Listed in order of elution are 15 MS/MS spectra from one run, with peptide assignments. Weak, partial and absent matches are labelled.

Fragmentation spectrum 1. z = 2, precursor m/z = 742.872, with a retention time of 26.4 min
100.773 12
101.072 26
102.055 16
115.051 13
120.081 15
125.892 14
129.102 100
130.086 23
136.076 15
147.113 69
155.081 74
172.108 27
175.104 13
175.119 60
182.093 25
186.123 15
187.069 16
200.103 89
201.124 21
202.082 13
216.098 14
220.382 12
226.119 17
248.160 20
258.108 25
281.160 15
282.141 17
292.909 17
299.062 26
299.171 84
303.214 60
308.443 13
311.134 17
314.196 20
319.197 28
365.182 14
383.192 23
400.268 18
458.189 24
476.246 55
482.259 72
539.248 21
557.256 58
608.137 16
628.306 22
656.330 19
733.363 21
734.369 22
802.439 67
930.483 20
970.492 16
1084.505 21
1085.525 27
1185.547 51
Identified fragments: [(101.072, "a1"), (129.102, "y1-18"), (130.086, "y1-17"), (136.076, "imm Y"), (147.113, "y1"), (172.108, "a2"), (182.093, "b2-18"), (200.103, "b2"), (248.160, "y2"), (281.160, "b3-18"), (282.141, "b3-17"), (299.171, "b3"), (319.197, "y3"), (383.192, "b4-17"), (482.259, "y4"), (733.363, "precursor-18^2"), (970.492, "y9")]
Best match: QAVTNSSNTVYATK as its M+1 isotope
How sure: 0.85
Other possibilities: QAVTN(deam)SSNTVYATK (confidence 0.15)
Theoretical neutral mass: 1482.7314 Da
Cleavages seen: 7 of 13
Protein's organism: Chlorella vulgaris

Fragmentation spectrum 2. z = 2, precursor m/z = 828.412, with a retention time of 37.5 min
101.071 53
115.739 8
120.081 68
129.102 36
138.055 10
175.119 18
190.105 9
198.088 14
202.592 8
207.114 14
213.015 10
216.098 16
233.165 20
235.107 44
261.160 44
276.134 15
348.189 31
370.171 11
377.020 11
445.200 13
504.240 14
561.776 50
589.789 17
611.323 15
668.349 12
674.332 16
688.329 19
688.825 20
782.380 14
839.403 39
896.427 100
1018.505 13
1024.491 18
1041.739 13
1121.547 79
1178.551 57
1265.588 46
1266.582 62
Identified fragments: [(101.071, "imm Q"), (120.081, "imm F"), (175.119, "y1"), (198.088, "internal-QS-18"), (216.098, "internal-QS"), (233.165, "a2"), (261.160, "b2"), (276.134, "internal-FQ"), (370.171, "internal-QSGP"), (504.240, "y12-17^2"), (589.789, "y14^2"), (611.323, "y5"), (668.349, "y6"), (688.329, "y16-18^2"), (688.825, "y16-17^2"), (782.380, "y8"), (839.403, "y9"), (896.427, "y10"), (1024.491, "y12"), (1121.547, "y13"), (1178.551, "y14"), (1265.588, "y15"), (1266.582, "y15 iso1")]
Best match: IFQSGPGAGGGGGPPNQR as its M+2 isotope
How sure: 0.99
Other possibilities: n/a
Theoretical neutral mass: 1652.8019 Da
Cleavages seen: 11 of 17
Protein's organism: Chlorella vulgaris

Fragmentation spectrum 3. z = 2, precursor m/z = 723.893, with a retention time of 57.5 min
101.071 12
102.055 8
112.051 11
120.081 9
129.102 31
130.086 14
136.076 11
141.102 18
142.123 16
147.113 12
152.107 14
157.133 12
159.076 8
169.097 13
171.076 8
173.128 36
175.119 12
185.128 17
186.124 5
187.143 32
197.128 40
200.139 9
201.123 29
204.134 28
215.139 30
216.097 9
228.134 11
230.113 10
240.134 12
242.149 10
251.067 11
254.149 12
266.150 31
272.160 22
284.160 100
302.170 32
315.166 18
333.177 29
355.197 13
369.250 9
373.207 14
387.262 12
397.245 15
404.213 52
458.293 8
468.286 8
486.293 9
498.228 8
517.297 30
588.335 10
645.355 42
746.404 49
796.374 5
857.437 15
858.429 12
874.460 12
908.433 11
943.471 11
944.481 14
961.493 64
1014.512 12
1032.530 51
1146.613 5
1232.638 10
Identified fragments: [(101.071, "imm Q"), (129.102, "y1-18"), (130.086, "y1-17"), (147.113, "y1"), (157.133, "internal-LA-28"), (159.076, "internal-AS"), (173.128, "internal-SL-28"), (185.128, "internal-LA"), (187.143, "a2"), (197.128, "b2-18"), (201.123, "internal-SL"), (215.139, "b2"), (216.097, "internal-SQ"), (230.113, "internal-QT"), (242.149, "internal-GAL"), (254.149, "internal-SLA-18"), (272.160, "internal-SLA"), (284.160, "b3-18"), (302.170, "b3"), (315.166, "y2-18"), (333.177, "y2"), (373.207, "internal-TSLA"), (397.245, "b4-18"), (404.213, "y3"), (458.293, "a5"), (486.293, "b5"), (517.297, "y4"), (588.335, "y5"), (645.355, "y6"), (746.404, "y7"), (857.437, "y8-17"), (874.460, "y8"), (961.493, "y9"), (1014.512, "y10-18"), (1032.530, "y10"), (1232.638, "y12")]
Best match: LTSLASQTGALAE(cam)K
How sure: 0.75
Other possibilities: other (confidence 0.25)

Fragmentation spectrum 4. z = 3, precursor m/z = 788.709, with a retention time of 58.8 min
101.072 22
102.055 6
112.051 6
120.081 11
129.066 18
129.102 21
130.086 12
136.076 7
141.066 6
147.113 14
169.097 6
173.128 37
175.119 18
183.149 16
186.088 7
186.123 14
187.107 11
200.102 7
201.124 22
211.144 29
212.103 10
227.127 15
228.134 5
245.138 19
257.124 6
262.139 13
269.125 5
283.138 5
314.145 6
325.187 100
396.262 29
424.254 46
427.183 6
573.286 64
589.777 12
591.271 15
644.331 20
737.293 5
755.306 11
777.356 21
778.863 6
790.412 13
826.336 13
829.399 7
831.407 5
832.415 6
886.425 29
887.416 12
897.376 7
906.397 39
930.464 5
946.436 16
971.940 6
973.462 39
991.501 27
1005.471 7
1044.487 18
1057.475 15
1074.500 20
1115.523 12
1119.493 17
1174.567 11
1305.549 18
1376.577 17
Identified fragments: [(102.055, "imm E"), (129.102, "y1-18"), (130.086, "y1-17"), (147.113, "y1"), (183.149, "a2"), (186.088, "internal-GGA"), (200.102, "internal-GAA"), (211.144, "b2"), (257.124, "internal-GGAA"), (325.187, "b3"), (396.262, "a4"), (424.254, "b4"), (427.183, "internal-PAEE"), (573.286, "y5"), (644.331, "y6"), (829.399, "y9"), (886.425, "y10"), (973.462, "y11"), (1044.487, "y12"), (1115.523, "y13")]
Best match: (+26)-LANVPSGGGGGGGGGGAAASGGGAAPAEEK
How sure: 0.40
Other possibilities: other (confidence 0.60)

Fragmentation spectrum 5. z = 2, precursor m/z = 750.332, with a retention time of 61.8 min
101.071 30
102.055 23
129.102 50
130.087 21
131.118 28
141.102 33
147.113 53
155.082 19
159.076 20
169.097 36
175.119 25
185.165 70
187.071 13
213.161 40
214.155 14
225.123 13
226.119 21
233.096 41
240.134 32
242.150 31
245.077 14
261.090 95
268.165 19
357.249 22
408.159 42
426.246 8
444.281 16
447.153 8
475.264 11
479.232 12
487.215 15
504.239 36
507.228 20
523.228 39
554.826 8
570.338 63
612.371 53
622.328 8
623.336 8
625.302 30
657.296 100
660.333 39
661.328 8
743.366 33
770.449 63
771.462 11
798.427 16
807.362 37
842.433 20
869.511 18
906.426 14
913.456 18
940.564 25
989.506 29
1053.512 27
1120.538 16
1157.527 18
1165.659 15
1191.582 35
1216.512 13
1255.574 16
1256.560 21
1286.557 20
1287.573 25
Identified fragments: [(102.055, "imm E"), (129.102, "y1-18"), (130.087, "y1-17"), (147.113, "y1"), (159.076, "a2"), (187.071, "b2"), (408.159, "internal-PM(diox)F"), (447.153, "b4"), (487.215, "y4-17"), (504.239, "y4"), (507.228, "internal-PM(diox)FV"), (657.296, "y11^2"), (660.333, "y6"), (743.366, "y7-64"), (807.362, "y7"), (842.433, "y8-64"), (906.426, "y8"), (989.506, "y9-64"), (1053.512, "y9"), (1216.512, "y10")]
Best match: DAPM(diox)FVM(ox)GVNNEK
How sure: 0.90
Other possibilities: n/a
Theoretical neutral mass: 1498.6432 Da
Cleavages seen: 8 of 12
Protein's organism: Chlorella vulgaris

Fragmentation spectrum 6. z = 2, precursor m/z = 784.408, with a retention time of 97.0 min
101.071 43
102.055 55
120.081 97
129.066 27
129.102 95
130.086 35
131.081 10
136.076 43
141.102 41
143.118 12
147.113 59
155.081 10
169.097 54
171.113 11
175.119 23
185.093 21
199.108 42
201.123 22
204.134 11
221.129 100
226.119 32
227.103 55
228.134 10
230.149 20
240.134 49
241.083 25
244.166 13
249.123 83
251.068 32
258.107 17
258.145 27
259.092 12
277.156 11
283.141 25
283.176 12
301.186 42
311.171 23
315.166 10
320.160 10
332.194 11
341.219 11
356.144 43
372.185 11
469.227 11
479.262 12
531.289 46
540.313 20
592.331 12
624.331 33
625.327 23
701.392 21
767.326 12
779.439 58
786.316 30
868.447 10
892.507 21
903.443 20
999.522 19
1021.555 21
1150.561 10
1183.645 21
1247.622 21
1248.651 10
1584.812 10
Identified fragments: [(102.055, "imm E"), (120.081, "imm F"), (129.102, "y1-18"), (130.086, "y1-17"), (147.113, "y1"), (221.129, "a2"), (249.123, "b2"), (320.160, "b3"), (356.144, "internal-PEE"), (469.227, "internal-PEEI"), (592.331, "y11-64^2"), (624.331, "y11^2"), (779.439, "y7"), (1021.555, "y9")]
Best match: TFAPEEISSM(ox)VLVK as its M+1 isotope
How sure: 0.85
Other possibilities: other (confidence 0.15)
Theoretical neutral mass: 1565.8011 Da
Cleavages seen: 5 of 13

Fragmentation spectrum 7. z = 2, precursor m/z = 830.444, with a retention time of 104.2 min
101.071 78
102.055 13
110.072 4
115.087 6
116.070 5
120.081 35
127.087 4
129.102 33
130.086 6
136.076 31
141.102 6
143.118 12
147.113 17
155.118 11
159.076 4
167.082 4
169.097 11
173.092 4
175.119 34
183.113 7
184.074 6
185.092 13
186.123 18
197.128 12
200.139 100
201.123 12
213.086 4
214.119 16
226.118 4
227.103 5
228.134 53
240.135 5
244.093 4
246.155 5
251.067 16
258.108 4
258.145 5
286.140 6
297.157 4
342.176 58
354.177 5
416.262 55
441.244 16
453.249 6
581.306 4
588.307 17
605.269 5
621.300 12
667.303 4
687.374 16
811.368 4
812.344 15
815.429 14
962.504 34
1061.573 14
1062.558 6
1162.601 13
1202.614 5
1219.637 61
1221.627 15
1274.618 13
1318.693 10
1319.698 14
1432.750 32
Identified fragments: [(101.071, "a1"), (120.081, "imm F"), (159.076, "internal-GT"), (175.119, "y1"), (183.113, "internal-TV-18"), (186.123, "internal-VN-28"), (200.139, "a2"), (201.123, "internal-TV"), (214.119, "internal-VN"), (228.134, "b2"), (240.135, "internal-VGT-18"), (246.155, "y2"), (258.145, "internal-VGT"), (286.140, "internal-DGI"), (342.176, "b3"), (416.262, "y4"), (441.244, "b4"), (581.306, "b6-18"), (588.307, "y6"), (687.374, "y7"), (815.429, "y8"), (962.504, "y9"), (1061.573, "y10"), (1162.601, "y11"), (1202.614, "y12-17"), (1219.637, "y12"), (1318.693, "y13"), (1319.698, "y13 iso1"), (1432.750, "y14")]
Best match: (cam)-AVNVGTVFQVGDGIAR
How sure: 0.70
Other possibilities: other (confidence 0.30)

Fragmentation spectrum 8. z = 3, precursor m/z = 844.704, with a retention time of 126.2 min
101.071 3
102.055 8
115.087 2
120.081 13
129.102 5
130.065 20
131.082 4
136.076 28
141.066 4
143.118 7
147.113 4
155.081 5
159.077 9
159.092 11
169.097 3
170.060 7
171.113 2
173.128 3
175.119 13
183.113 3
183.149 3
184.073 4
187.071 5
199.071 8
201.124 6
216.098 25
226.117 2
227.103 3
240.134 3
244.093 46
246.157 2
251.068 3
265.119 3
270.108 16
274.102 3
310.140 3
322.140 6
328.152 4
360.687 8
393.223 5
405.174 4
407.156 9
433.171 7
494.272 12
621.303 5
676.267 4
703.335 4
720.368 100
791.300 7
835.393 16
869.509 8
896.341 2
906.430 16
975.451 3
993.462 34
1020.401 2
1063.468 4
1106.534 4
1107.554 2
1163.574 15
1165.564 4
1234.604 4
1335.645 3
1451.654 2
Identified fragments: [(102.055, "imm E"), (120.081, "imm F"), (131.082, "internal-SA-28"), (136.076, "imm Y"), (141.066, "internal-SA-18"), (143.118, "internal-GL-28"), (155.081, "internal-PG"), (159.077, "internal-SA"), (159.092, "imm W"), (171.113, "internal-GL"), (173.128, "internal-LS-28"), (175.119, "y1"), (183.113, "internal-LS-18"), (187.071, "internal-AD"), (201.124, "internal-LS"), (216.098, "a2"), (227.103, "internal-PE"), (244.093, "b2"), (246.157, "y2"), (270.108, "internal-PGD"), (274.102, "internal-SAD"), (310.140, "internal-PET-18"), (328.152, "internal-PET"), (360.687, "y6^2"), (393.223, "y3"), (407.156, "b3"), (433.171, "internal-YPGD"), (494.272, "y4"), (676.267, "internal-PGDYGW"), (703.335, "y6-17"), (720.368, "y6"), (835.393, "y7"), (896.341, "b8"), (906.430, "y8"), (975.451, "y9-18"), (993.462, "y9"), (1063.468, "y20^2"), (1163.574, "y11"), (1234.604, "y12"), (1335.645, "y13")]
Best match: (cam)-GEYPGDYGWDTAGLSADPETFAR
How sure: 0.70
Other possibilities: other (confidence 0.30)

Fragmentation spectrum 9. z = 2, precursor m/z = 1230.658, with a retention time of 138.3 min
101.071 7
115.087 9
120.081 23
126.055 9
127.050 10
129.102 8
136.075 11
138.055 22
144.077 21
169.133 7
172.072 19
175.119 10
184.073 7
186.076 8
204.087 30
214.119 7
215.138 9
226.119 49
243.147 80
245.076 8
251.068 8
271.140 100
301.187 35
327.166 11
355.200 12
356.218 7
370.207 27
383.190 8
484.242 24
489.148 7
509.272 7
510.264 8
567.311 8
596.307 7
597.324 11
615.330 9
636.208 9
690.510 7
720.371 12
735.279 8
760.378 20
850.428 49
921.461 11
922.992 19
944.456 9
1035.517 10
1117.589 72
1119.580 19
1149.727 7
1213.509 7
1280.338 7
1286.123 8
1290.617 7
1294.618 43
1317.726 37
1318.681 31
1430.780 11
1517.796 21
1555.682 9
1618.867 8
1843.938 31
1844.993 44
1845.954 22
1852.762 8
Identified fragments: [(101.071, "imm Q"), (120.081, "imm F"), (129.102, "y1-18"), (215.138, "a2"), (301.187, "y3"), (327.166, "internal-TPQ"), (356.218, "b3"), (597.324, "b6-18"), (615.330, "b6"), (760.378, "y8"), (1117.589, "y11"), (1317.726, "y13"), (1430.780, "y14"), (1517.796, "y15"), (1618.867, "y16")]
Best match: IELSATPQTSISLPFITATADGPK as its M+2 isotope
How sure: 0.80
Other possibilities: IELSATPQ(deam)TSISLPFITATADGPK as its M+1 isotope (confidence 0.10)
Protein's organism: Chlorella vulgaris

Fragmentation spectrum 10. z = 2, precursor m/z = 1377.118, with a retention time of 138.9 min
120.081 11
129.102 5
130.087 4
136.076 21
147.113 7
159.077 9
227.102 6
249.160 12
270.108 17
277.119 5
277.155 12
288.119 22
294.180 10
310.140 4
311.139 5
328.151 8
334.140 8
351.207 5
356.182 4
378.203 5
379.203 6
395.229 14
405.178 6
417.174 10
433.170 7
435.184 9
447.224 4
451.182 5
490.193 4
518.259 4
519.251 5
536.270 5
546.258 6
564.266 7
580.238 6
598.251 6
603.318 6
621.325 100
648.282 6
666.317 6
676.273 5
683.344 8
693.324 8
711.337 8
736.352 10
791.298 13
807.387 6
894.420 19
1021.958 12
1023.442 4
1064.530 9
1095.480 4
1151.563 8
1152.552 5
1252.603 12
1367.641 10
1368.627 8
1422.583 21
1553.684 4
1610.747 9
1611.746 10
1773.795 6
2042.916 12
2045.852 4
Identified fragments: [(120.081, "imm F"), (129.102, "y1-18"), (130.087, "y1-17"), (136.076, "imm Y"), (147.113, "y1"), (159.077, "internal-TG"), (227.102, "internal-PE"), (249.160, "a2"), (270.108, "internal-PGD"), (277.119, "internal-EF"), (277.155, "b2"), (288.119, "internal-TGE"), (294.180, "y2"), (310.140, "internal-PET-18"), (328.151, "internal-PET"), (334.140, "internal-GEF"), (378.203, "b3"), (395.229, "y3"), (417.174, "internal-FPGD"), (433.170, "internal-PGDY"), (435.184, "internal-TGEF"), (490.193, "internal-WDTS"), (536.270, "a5"), (546.258, "b5-18"), (564.266, "b5"), (603.318, "y5-18"), (621.325, "y5"), (676.273, "internal-PGDYGW"), (683.344, "a6"), (693.324, "b6-18"), (711.337, "b6"), (736.352, "y6"), (807.387, "y7"), (894.420, "y8"), (1021.958, "y19^2"), (1064.530, "y10"), (1095.480, "y20^2"), (1151.563, "y11"), (1252.603, "y12"), (1367.641, "y13"), (1368.627, "precursor-17^2"), (1610.747, "y15"), (1611.746, "y15 iso1"), (1773.795, "y16"), (2042.916, "y19")]
Best match: YLTGEFPGDYGWDTSGLSADPETFK
How sure: 0.99
Other possibilities: n/a
Theoretical neutral mass: 2752.2181 Da
Cleavages seen: 17 of 24
Protein's organism: Chlorella vulgaris
Cleavage: one end was not made by the enzyme

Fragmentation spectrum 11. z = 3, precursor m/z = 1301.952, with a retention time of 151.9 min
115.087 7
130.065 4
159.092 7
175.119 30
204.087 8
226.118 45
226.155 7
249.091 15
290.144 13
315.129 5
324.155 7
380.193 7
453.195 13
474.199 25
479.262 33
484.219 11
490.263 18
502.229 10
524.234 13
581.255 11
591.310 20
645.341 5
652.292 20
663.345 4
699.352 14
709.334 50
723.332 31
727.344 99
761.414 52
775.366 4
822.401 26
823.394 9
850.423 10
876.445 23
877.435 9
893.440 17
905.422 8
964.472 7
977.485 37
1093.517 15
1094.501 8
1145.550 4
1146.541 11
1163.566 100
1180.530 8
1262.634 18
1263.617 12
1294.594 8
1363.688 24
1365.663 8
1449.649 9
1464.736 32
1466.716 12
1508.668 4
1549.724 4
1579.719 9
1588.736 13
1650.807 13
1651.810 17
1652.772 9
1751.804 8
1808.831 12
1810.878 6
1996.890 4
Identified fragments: [(159.092, "imm W"), (175.119, "y1"), (226.118, "internal-PQ"), (249.091, "b2"), (290.144, "y2"), (324.155, "internal-PPE"), (380.193, "internal-PQPG"), (453.195, "internal-PPEE"), (474.199, "b4"), (479.262, "internal-PQPGV"), (490.263, "y4"), (502.229, "internal-VWTD"), (524.234, "internal-PPEEA"), (581.255, "internal-PPEEAG"), (591.310, "y5"), (663.345, "b7-64"), (699.352, "a7"), (709.334, "b7-18"), (727.344, "b7"), (761.414, "y7"), (876.445, "y8"), (977.485, "y9"), (1145.550, "y10-18"), (1146.541, "y10-17"), (1163.566, "y10"), (1262.634, "y11"), (1363.688, "y12"), (1449.649, "b15"), (1464.736, "y13"), (1588.736, "y31^2"), (1650.807, "y14"), (1651.810, "y14 iso1")]
Best match: M(ox)TPQPGVPPEEAGAAVAAESSTGTWTTVWTDGLTSLDR as its M+1 isotope
How sure: 0.90
Other possibilities: n/a
Theoretical neutral mass: 3901.8316 Da
Cleavages seen: 16 of 37

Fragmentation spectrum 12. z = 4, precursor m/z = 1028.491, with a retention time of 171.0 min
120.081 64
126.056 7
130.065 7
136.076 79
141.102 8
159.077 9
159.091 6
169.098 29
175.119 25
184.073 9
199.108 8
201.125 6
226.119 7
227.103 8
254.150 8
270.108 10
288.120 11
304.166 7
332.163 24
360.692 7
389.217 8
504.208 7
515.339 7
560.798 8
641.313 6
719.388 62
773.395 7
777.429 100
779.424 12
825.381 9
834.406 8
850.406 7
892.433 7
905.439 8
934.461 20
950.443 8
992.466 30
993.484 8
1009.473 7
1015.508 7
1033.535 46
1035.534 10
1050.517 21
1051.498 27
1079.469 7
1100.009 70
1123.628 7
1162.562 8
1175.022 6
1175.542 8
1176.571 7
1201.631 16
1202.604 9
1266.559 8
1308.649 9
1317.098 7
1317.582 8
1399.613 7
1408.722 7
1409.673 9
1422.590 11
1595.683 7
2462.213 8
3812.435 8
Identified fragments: [(120.081, "imm F"), (136.076, "imm Y"), (141.102, "internal-PA-28"), (159.077, "internal-TG"), (159.091, "imm W"), (169.098, "internal-PA"), (175.119, "y1"), (199.108, "internal-PE-28"), (201.125, "internal-LS"), (227.103, "internal-PE"), (270.108, "internal-PGD"), (288.120, "internal-TGE"), (332.163, "internal-PFS"), (389.217, "y6^2"), (504.208, "internal-PFSDG"), (777.429, "y6"), (934.461, "b9"), (1033.535, "b10"), (1050.517, "y9"), (1100.009, "y20^2"), (1201.631, "b12"), (1202.604, "y11-18"), (1266.559, "y23^2"), (1317.098, "y24^2"), (1408.722, "y13")]
Best match: FLGPFSDGLVPAYLTGEFPGDYGWDTSGLSADPETFKR as its M+1 isotope
How sure: 0.90
Other possibilities: n/a
Theoretical neutral mass: 4108.9371 Da
Cleavages seen: 10 of 37
Protein's organism: Chlorella vulgaris

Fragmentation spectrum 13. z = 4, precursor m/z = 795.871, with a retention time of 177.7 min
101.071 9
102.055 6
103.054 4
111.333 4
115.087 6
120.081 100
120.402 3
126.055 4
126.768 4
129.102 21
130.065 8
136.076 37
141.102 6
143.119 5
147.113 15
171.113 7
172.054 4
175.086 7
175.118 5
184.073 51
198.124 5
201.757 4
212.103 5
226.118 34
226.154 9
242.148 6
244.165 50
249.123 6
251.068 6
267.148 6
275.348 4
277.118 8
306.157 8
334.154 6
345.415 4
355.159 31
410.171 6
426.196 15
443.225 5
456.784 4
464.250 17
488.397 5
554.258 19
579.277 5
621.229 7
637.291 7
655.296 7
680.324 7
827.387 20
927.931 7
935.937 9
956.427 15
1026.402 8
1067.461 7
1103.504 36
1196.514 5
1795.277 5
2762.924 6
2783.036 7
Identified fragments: [(101.071, "imm Q"), (102.055, "imm E"), (120.081, "imm F"), (129.102, "y1-18"), (136.076, "imm Y"), (143.119, "internal-LG-28"), (147.113, "y1"), (171.113, "internal-LG"), (198.124, "internal-PQ-28"), (226.118, "internal-PQ"), (226.154, "y2-18"), (242.148, "internal-QL"), (244.165, "y2"), (249.123, "internal-FT"), (277.118, "internal-FE"), (306.157, "a2"), (334.154, "b2"), (355.159, "internal-PQE"), (426.196, "internal-PQEA"), (464.250, "y4"), (554.258, "internal-PQEAQ"), (579.277, "y5"), (621.229, "b5"), (680.324, "y6"), (827.387, "y7"), (935.937, "y16^2"), (956.427, "y8"), (1026.402, "b8"), (1103.504, "y9")]
Best match: FWGDDYNQLGLPQEAQTLFEFTDGYPK as its M+1 isotope
How sure: 0.98
Other possibilities: n/a
Theoretical neutral mass: 3178.4560 Da
Cleavages seen: 12 of 26
Protein's organism: Chlorella vulgaris

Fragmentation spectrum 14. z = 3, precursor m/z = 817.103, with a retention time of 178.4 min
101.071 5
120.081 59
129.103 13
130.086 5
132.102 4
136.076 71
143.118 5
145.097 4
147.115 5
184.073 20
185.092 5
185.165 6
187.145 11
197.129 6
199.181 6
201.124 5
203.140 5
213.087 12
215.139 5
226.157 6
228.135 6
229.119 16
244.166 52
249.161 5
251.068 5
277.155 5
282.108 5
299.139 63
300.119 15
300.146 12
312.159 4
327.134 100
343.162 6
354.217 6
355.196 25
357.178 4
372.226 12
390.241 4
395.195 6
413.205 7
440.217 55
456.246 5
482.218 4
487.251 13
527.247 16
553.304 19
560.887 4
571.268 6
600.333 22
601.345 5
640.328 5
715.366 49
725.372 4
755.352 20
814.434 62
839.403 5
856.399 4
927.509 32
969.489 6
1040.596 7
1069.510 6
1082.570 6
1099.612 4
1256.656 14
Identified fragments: [(101.071, "imm Q"), (129.103, "y1-18"), (130.086, "y1-17"), (136.076, "imm Y"), (147.115, "y1"), (185.092, "internal-PD-28"), (187.145, "internal-TL-28"), (197.129, "internal-TL-18"), (201.124, "internal-SL"), (213.087, "internal-PD"), (215.139, "internal-TL"), (226.157, "y2-18"), (228.135, "internal-LN"), (229.119, "internal-LD"), (244.166, "y2"), (249.161, "internal-YI-28"), (277.155, "internal-YI"), (282.108, "internal-PDS-18"), (299.139, "a2"), (300.119, "internal-PDS"), (327.134, "b2"), (343.162, "internal-NLD"), (354.217, "y3-18"), (355.196, "y3-17"), (357.178, "internal-LDQ"), (372.226, "y3"), (390.241, "internal-YIL"), (413.205, "internal-LPDS"), (440.217, "b3"), (456.246, "internal-LNLD"), (487.251, "y4"), (527.247, "internal-PDSLN"), (553.304, "b4"), (600.333, "y5"), (640.328, "internal-PDSLNL"), (715.366, "y6"), (814.434, "y7"), (927.509, "y8"), (1040.596, "y9"), (1256.656, "y11")]
Best match: YYILPDSLNLDTLLVDLDQPK as its M+1 isotope
How sure: 0.98
Other possibilities: n/a
Theoretical neutral mass: 2447.2836 Da
Cleavages seen: 13 of 20
Protein's organism: Chlorella vulgaris

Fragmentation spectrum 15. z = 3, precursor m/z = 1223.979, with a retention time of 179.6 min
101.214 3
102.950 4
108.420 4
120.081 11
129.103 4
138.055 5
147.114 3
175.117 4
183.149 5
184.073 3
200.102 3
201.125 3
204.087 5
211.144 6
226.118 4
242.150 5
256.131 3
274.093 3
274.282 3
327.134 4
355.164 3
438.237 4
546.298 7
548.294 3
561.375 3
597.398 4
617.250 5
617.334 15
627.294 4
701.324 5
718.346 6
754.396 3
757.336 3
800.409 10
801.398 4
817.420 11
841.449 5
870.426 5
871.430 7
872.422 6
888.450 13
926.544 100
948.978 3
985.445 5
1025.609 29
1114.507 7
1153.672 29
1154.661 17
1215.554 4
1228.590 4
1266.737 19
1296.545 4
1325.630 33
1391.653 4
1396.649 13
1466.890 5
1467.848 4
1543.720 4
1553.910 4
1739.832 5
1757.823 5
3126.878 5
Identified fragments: [(120.081, "imm F"), (175.117, "y1"), (183.149, "internal-PL-28"), (201.125, "internal-LS"), (211.144, "internal-PL"), (226.118, "internal-PQ"), (242.150, "internal-LQ"), (546.298, "y5"), (617.334, "y6"), (701.324, "b7-17"), (718.346, "b7"), (800.409, "b8-17"), (817.420, "b8"), (871.430, "b9-17"), (888.450, "b9"), (926.544, "y9"), (1025.609, "y10"), (1153.672, "y11"), (1266.737, "y12"), (1466.890, "y14"), (1553.910, "y15"), (1739.832, "b17-18")]
Best match: FTNQGGIVAPQTSVEDLDELSSLLQVPLVAGTVNR as its M+2 isotope
How sure: 0.90
Other possibilities: n/a
Theoretical neutral mass: 3666.9105 Da
Cleavages seen: 12 of 34
Protein's organism: Chlorella vulgaris

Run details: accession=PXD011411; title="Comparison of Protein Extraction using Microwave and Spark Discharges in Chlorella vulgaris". The sample was taken from Chlorella vulgaris. The study compares protein extraction from the green alga Chlorella vulgaris by classical microwave treatment and by a self-developed spark discharge (plasma), and looks at protein modifications to judge which method is gentler. Proteins were recovered from the supernatant and the pellet, processed either directly after treatment or after 2 h incubation on ice. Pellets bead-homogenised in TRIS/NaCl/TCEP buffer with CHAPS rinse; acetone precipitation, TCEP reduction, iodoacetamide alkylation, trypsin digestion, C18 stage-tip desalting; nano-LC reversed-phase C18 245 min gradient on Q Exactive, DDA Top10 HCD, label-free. Sample details: material: whole cells; treatment: spark discharge; extract: pellet; time: directly processed. Protease used: trypsin. MS2 spectra: HCD, acquired on Q Exactive.